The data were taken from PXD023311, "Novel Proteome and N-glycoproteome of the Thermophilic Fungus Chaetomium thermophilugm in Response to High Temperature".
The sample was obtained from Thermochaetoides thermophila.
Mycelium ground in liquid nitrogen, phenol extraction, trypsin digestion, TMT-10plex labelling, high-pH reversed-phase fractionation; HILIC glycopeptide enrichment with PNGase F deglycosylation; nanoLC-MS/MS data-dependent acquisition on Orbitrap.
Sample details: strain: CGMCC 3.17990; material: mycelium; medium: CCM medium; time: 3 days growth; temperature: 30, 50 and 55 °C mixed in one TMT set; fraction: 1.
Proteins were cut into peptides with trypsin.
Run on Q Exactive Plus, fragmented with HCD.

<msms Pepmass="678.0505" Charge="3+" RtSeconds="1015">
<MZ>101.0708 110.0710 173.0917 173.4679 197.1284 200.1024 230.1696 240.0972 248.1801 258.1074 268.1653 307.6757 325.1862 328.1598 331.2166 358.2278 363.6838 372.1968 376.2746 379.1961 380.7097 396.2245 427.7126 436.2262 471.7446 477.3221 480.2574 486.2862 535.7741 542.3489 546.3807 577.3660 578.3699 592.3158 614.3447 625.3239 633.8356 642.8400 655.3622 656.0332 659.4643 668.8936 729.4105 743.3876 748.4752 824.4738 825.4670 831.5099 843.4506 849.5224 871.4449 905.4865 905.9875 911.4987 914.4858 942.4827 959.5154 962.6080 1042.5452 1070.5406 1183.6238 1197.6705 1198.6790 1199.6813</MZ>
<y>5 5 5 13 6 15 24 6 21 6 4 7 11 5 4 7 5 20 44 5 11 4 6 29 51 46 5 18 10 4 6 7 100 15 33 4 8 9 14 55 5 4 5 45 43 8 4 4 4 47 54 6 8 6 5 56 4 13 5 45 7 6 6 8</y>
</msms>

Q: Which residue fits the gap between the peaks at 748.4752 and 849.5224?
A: Subtraction gives 101.0472, which matches the residue mass of threonine (T) (101.0477).

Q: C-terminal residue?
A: Lysine, symbol K.

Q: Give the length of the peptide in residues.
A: Number of residues: 14.

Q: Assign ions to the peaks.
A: 578.3699 (y3); 942.4827 (b6); 871.4449 (b5); 849.5224 (y6); 477.3221 (y2); 743.3876 (b4); 1070.5406 (b7); 376.2746 (y1); 748.4752 (y5); 614.3447 (b3); 230.1696 (cleaved tag); 486.2862 (b2); 200.1024 (int QA); 962.6080 (y7); 1183.6238 (b8); 358.2278 (b1); 258.1074 (int QE); 240.0972 (int QE-H2O); 914.4858 (a6); 1042.5452 (a7); 101.0708 (imm(Q)); 328.1598 (int QAQ); 173.0917 (int TA); 831.5099 (y6-H2O); 843.4506 (a5)

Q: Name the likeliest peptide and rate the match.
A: [+229.1629]-QQQEQAQLTAVTTK[+229.1629]
Posterior probability: 99%

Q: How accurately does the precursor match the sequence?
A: The calculated m/z is 678.0528, so the error is -3.4 ppm.